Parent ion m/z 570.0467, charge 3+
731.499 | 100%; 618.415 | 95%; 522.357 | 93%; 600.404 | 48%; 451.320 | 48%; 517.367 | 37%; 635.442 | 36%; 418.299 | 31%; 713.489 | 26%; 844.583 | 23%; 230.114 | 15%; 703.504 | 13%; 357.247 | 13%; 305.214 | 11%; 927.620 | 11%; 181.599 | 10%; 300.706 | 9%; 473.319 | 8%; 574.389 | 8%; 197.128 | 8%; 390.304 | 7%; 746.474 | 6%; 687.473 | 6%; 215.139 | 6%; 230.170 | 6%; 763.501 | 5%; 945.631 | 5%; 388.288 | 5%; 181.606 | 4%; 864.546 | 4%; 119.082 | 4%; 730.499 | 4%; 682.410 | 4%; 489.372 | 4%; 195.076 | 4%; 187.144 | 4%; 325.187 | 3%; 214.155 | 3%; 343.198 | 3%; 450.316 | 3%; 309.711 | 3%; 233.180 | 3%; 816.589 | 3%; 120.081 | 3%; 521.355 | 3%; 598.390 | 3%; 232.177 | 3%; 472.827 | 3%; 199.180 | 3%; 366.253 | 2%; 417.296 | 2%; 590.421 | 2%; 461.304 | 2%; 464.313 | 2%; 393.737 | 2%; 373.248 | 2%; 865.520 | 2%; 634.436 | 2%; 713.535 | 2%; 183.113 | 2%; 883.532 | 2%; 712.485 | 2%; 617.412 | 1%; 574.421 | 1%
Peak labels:
b4 731.499
b3 618.415
y2 522.357
b3-H2O 600.404
y1 451.320
b2 517.367
y3 635.442
b1 418.299
b4-H2O 713.489
b5 844.583
internal TQ 230.114
a4 703.504
cleaved tag 305.214
b6-H2O 927.620
internal TL-H2O 197.128
a1 390.304
y4-NH3 746.474
internal TL 215.139
y4 763.501
b6 945.631
y5 864.546
a2 489.372
internal TL-CO 187.144
internal ITQ-H2O 325.187
internal ITQ 343.198
y3-NH3^2+ 309.711
a5 816.589
a3 590.421
Putative peptide: [TMTpro]-LVTLITQLAK[TMTpro]
Confidence: 99%
Modifications: a TMTpro tag on the N-terminus and a TMTpro tag on K10 | Elemental formula: C67[13C]14H144N14[15N]4O20 | Monoisotopic mass: 1707.1155 Da | Mass error: +1.6 ppm | Explained intensity: 83% | Cleavages seen: 9 of 9 | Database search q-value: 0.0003 | From protein: B-cell receptor-associated protein 29 (Bcap29, Q61334) | Location: 120-129 | Species: Mus musculus | Observed mass: 1707.118 Da | Order not shown by the fragments: none

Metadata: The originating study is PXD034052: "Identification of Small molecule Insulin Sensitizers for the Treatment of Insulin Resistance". Sample from Mus musculus. Recorded for this sample: multiplex: pooled TMTpro-16plex channels of mixed experimental conditions. Proteolysis was carried out with trypsin. Peptides were fragmented with HCD and the spectra were recorded on Orbitrap Eclipse.